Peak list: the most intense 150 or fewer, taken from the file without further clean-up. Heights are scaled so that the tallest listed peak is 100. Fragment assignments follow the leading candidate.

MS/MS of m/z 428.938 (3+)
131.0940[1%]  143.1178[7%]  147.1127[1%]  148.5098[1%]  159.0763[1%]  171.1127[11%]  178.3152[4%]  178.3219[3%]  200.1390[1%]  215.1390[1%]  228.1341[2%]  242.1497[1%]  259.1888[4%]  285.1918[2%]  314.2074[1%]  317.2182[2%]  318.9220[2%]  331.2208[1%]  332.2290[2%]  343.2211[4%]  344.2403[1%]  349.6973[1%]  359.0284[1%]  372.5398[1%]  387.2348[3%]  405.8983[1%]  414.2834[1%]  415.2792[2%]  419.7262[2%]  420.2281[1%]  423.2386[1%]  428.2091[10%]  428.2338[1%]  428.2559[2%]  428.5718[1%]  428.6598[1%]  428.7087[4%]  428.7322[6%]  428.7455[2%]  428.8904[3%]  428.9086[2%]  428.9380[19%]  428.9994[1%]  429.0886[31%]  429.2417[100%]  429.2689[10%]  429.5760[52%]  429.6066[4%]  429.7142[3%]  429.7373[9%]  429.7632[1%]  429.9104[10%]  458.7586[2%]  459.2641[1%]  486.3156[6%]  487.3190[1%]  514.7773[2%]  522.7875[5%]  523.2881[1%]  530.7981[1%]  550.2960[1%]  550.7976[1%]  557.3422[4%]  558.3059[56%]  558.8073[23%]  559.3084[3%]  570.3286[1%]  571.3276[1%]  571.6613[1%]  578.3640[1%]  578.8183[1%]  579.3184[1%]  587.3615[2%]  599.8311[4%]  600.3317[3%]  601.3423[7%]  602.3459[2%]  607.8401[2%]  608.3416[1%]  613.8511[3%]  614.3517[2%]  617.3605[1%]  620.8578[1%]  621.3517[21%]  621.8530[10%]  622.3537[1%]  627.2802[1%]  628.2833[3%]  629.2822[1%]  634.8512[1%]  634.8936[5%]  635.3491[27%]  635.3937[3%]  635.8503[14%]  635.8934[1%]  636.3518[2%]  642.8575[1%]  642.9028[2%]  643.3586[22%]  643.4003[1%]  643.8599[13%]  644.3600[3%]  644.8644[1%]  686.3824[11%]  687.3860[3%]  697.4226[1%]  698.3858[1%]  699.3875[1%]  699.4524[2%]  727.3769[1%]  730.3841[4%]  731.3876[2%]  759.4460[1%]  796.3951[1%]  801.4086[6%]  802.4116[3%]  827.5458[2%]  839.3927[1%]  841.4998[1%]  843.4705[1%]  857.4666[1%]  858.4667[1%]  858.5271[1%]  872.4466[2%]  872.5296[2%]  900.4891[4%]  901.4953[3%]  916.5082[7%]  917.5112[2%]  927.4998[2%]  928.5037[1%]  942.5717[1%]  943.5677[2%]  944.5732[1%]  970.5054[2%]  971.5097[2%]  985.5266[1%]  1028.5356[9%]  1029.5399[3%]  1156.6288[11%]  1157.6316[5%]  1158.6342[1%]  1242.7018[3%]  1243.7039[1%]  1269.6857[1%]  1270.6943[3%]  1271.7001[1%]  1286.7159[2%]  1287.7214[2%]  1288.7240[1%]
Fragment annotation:
ion	m/z
y1 +K	147.11
z1 +K	131.09
z4 +AIV	414.28
z7 +ATI	699.45
z8 +K	827.55
z9 +D	942.57
c3 +RGI	344.24
c5 +DK	587.36
c7 +AT	759.45
c8 +I	872.53
c9 +A	943.57
c11^2 +IV	578.36
y6-17^2	314.21
prec^3	428.94
prec^2	642.90
prec^2+i	643.40
c9+i	944.57
Peptide: RGIDKATIAIVK (prob. 0.90)
PTMs: none
Molecular formula: C57H105N17O16
Monoisotopic mass: 1283.7925 Da
Share of listed intensity explained: 5%
Bonds covered: 7 of 11
Measured neutral mass: 1283.792 Da

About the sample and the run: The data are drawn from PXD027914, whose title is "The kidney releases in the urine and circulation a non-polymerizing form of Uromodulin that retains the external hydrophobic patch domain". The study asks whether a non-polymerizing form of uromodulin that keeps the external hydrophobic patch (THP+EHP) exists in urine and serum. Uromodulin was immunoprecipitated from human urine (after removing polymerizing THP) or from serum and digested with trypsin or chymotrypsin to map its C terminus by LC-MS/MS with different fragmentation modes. The sample: organism: Homo sapiens; method: Orbitrap Fusion Lumos, trypsin digest, EThcD. The digest was prepared with trypsin. Peptide fragmentation: EThcD.